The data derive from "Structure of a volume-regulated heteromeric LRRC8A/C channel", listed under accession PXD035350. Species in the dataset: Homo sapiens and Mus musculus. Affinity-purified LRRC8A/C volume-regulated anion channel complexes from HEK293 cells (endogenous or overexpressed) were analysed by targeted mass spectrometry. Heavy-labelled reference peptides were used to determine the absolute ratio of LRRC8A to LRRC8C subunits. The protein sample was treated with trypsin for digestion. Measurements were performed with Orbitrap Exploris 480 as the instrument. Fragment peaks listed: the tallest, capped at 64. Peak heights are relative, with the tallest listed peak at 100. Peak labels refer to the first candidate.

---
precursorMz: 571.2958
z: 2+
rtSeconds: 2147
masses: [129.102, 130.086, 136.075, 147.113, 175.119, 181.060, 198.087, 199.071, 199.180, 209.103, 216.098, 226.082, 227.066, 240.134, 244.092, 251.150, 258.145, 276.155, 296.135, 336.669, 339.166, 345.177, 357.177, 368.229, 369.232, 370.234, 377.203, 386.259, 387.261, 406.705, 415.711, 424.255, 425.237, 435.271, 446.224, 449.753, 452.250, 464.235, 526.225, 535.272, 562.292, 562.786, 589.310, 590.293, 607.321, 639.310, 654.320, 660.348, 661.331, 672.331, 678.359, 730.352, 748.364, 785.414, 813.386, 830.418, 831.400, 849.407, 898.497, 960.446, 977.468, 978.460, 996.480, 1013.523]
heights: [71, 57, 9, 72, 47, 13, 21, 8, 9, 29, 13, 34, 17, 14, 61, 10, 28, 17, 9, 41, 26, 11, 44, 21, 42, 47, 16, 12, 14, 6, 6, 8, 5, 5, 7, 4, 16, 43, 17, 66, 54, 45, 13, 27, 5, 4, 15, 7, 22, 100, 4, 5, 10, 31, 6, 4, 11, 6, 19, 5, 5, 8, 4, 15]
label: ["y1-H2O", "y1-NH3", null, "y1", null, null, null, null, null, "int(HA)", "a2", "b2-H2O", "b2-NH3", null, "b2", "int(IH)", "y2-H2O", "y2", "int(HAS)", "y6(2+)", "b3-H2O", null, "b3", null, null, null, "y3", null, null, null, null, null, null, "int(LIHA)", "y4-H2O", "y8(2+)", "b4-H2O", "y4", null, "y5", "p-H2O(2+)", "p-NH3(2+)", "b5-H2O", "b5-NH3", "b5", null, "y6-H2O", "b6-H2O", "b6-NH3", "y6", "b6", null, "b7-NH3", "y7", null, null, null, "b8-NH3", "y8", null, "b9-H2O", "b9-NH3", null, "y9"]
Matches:
* QDLIHASTEK: near certain
Molecular formula: C48H80N14O18
Theoretical neutral mass: 1140.5775 Da
Intensity explained: 75%
Cleavages seen: 9 of 9
Measured neutral mass: 1140.577 Da